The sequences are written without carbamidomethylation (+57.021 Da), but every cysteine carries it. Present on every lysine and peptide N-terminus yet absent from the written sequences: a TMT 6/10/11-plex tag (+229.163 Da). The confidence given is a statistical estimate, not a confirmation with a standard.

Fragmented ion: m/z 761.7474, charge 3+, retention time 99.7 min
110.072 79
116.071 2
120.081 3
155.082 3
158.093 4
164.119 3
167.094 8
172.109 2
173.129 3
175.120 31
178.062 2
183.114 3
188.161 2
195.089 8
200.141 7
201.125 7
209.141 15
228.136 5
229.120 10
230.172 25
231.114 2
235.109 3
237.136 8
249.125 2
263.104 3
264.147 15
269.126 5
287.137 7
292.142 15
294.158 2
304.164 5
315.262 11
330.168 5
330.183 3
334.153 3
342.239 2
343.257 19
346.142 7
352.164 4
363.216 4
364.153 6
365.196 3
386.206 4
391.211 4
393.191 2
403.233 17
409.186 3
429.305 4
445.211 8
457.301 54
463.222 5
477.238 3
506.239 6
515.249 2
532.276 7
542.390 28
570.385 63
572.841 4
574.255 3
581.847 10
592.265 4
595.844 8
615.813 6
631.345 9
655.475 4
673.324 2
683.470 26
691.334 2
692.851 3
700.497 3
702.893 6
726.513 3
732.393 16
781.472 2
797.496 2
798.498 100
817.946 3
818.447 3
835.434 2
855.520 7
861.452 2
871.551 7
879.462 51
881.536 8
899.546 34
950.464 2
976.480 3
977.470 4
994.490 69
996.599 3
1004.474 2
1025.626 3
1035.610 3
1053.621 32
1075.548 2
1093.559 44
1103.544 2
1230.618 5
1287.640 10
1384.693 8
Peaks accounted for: immonium H at 110.072, immonium F at 120.081, internal-PG at 155.082, y1-NH3 at 158.093, internal-GH-CO at 167.094, internal-TV-CO at 173.129, y1 at 175.120, internal-TV-H2O at 183.114, internal-GH at 195.089, internal-NI-CO at 200.141, internal-TV at 201.125, internal-HV-CO at 209.141, internal-NI at 228.136, internal-ID at 229.120, tag ion at 230.172, internal-FT-H2O at 231.114, internal-DF-CO at 235.109, internal-HV at 237.136, internal-FT at 249.125, internal-DF at 263.104, y2-NH3 at 287.137, internal-PGH at 292.142, internal-GHV at 294.158, y2 at 304.164, a1 at 315.262, internal-IDT at 330.168, b1 at 343.257, internal-DFT-H2O at 346.142, internal-HVD at 352.164, internal-DFT at 364.153, y3-NH3 at 386.206, internal-PGHV at 391.211, internal-TPGH at 393.191, y3 at 403.233, internal-GHVD at 409.186, a2 at 429.305, b2 at 457.301, internal-VDFT at 463.222, internal-FTVE at 477.238, internal-PGHVD at 506.239, y4-NH3 at 515.249, y4 at 532.276, a3 at 542.390, b3 at 570.385, b9²⁺ at 595.844, y10²⁺ at 615.813, y5 at 631.345, a4 at 655.475, b4 at 683.470, y12²⁺ at 692.851, b11²⁺ at 702.893, y6 at 732.393, b5-NH3 at 781.472, b5 at 798.498, b13-H2O²⁺ at 817.946, b13-H2O²⁺+i at 818.447, y7-H2O at 861.452, a6 at 871.551, y7 at 879.462, b6-H2O at 881.536, b6 at 899.546, y8-H2O at 976.480, y8-NH3 at 977.470, y8 at 994.490, b7 at 996.599, a8 at 1025.626, b8-H2O at 1035.610, b8 at 1053.621, y9-H2O at 1075.548, y9 at 1093.559, y10 at 1230.618, y11 at 1287.640, y12 at 1384.693
Assignment: INIIDTPGHVDFTVEVER 0.99
Modifications: only the fixed ones
Error: +4.1 ppm
Intensity explained: 91%
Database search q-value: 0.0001
Protein: Elongation factor G (fusA, B8G1W3)
Taxon: Desulfitobacterium hafniense
Residues whose order the peaks leave open: none

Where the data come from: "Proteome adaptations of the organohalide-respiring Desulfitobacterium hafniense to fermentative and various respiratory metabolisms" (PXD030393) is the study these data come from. The sample comes from Desulfitobacterium hafniense DCB-2. Desulfitobacterium hafniense strain DCB-2 was grown in six conditions (pyruvate fermentation and five respiratory combinations of electron donors: pyruvate, lactate, H2; and acceptors: fumarate, the organohalide 3-chloro-4-hydroxyphenylacetate) to identify proteins linked to each energy metabolism. Triplicate cultures (18 samples) were split over two TMT10plex sets with a pooled bridge channel, each set fractionated into 12 OFF-Gel fractions. Sample conditions: strain: DCB-2; material: cells; extract: OFF-Gel peptide fraction; fraction: 01. Protease used: trypsin. Acquisition: HCD on Orbitrap Fusion Lumos.